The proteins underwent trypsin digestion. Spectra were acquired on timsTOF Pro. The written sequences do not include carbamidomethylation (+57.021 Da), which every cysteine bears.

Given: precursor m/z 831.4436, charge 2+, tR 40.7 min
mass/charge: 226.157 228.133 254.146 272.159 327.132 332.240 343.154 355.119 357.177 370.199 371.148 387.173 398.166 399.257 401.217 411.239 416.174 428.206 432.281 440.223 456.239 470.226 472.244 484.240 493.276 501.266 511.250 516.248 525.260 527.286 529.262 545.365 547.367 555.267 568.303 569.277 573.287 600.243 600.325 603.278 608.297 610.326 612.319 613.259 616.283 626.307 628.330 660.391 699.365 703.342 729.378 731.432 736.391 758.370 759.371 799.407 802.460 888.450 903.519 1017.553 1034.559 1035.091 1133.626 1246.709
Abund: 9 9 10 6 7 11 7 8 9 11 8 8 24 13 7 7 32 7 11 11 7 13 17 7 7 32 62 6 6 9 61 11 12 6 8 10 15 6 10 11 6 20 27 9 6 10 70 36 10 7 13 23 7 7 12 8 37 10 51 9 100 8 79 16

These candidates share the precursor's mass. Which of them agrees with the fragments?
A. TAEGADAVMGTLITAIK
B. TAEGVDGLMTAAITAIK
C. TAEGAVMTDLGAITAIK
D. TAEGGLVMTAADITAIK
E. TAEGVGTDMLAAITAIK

Answer: D

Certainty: almost certain
Fragment ions: 1034.56 y10, 1133.63 y11, 628.33 b7, 511.25 b6-H2O, 529.26 b6, 903.52 y9, 802.46 y8, 660.39 y6, 416.17 b5, 501.27 a6, 398.17 b5-H2O, 731.43 y7, 610.33 b7-H2O, 1246.71 y12, 399.26 internal ITAI, 759.37 b8, 545.37 y5, 432.28 y4, 357.18 internal EGGL, 228.13 internal GGL, 736.39 y15-H2O++